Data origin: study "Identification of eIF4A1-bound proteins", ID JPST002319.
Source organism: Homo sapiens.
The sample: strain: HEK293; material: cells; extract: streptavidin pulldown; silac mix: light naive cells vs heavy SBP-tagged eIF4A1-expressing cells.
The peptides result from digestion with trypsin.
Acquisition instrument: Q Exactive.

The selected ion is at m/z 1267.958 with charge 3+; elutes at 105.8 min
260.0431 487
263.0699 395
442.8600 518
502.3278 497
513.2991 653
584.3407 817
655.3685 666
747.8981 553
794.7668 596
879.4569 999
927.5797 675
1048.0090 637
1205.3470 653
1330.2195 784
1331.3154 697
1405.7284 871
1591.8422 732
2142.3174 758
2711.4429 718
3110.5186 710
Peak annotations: y4 at 513.2991 | y5 at 584.3407 | y6 at 655.3685 | y8 at 879.4569 | y13 at 1405.7284
Call: EMAQYASNITSVLC[+57.0215]QFPSQQIANILDSHAATLNR[+10.0083]
Assignment confidence: 60%
Measured neutral mass: 3800.852 Da